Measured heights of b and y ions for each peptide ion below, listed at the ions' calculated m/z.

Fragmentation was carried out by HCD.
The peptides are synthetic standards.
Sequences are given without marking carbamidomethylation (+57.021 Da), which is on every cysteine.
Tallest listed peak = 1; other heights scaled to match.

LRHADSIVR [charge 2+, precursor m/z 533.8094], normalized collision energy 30
<peaks>
(175.119,0.54) "y1"
(270.192,0.21) "b2"
(274.187,0.04) "y2"
(397.219,0.04) "b7 2+"
(399.217,0.25) "y7 2+"
(407.251,0.02) "b3"
(446.754,0.06) "b8 2+"
(474.303,1.00) "y4"
(478.288,0.02) "b4"
(589.330,0.08) "y5"
(593.315,0.94) "b5"
(660.367,0.10) "y6"
(680.347,0.06) "b6"
(793.432,0.21) "b7"
(797.426,0.54) "y7"
(892.500,0.29) "b8"
</peaks>

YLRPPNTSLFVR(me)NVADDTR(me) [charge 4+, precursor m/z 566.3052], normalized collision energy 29
<peaks>
(189.135,0.04) "y1"
(277.155,0.11) "b2"
(290.182,0.82) "y2"
(371.206,0.07) "b6 2+"
(405.209,0.15) "y3"
(421.730,0.10) "b7 2+"
(433.256,0.10) "b3"
(465.246,0.05) "b8 2+"
(487.754,0.04) "y8 2+"
(520.236,0.14) "y4"
(537.289,0.16) "y9 2+"
(591.273,0.14) "y5"
(610.655,0.04) "y16 3+"
(610.823,0.92) "y10 2+"
(662.689,1.00) "y17 3+"
(667.365,0.64) "y11 2+"
(700.383,0.66) "y18 3+"
(710.881,0.47) "y12 2+"
(741.404,0.25) "b6"
(761.405,0.17) "y13 2+"
(786.936,0.03) "b13 2+"
(842.452,0.04) "b7"
(915.479,0.04) "y16 2+"
(929.484,0.12) "b8"
</peaks>

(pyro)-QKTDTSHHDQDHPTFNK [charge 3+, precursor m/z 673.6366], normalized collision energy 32
<peaks>
(147.113,0.38) "y1"
(240.134,0.65) "b2"
(261.156,0.40) "y2"
(303.666,0.07) "y5 2+"
(341.182,0.20) "b3"
(372.195,0.14) "y6 2+"
(408.224,0.23) "y3"
(456.209,0.40) "b4"
(459.707,0.04) "b8 2+"
(493.738,0.08) "y8 2+"
(509.272,0.15) "y4"
(517.220,0.11) "b9 2+"
(551.252,0.11) "y9 2+"
(557.257,0.08) "b5"
(581.250,0.12) "b10 2+"
(606.325,1.00) "y5"
(619.781,0.33) "y10 2+"
(638.763,0.32) "b11 2+"
(644.289,0.05) "b6"
(688.311,0.22) "y11 2+"
(707.293,0.59) "b12 2+"
(731.827,0.25) "y12 2+"
(743.383,0.22) "y6"
(755.819,0.06) "b13 2+"
(781.348,0.30) "b7"
(782.350,0.35) "y13 2+"
(806.343,0.16) "b14 2+"
(839.864,0.25) "y14 2+"
(879.877,0.15) "b15 2+"
(890.388,0.42) "y15 2+"
(918.406,0.12) "b8"
(936.898,0.29) "b16 2+"
(986.469,0.07) "y8"
(1033.433,0.16) "b9"
(1101.496,0.12) "y9"
(1161.492,0.03) "b10"
(1238.555,0.09) "y10"
(1276.519,0.19) "b11"
(1413.578,0.16) "b12"
</peaks>

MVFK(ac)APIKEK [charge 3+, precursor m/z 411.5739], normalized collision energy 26
<peaks>
(147.113,0.05) "y1"
(231.116,0.15) "b2"
(276.155,0.05) "y2"
(307.697,0.03) "y5 2+"
(343.216,0.02) "y6 2+"
(404.250,0.09) "y3"
(428.269,0.19) "y7 2+"
(501.803,1.00) "y8 2+"
(517.334,0.03) "y4"
(548.290,0.01) "b4"
(551.337,0.31) "y9 2+"
(614.387,0.42) "y5"
(685.424,0.58) "y6"
(855.530,0.16) "y7"
(1002.598,0.02) "y8"
</peaks>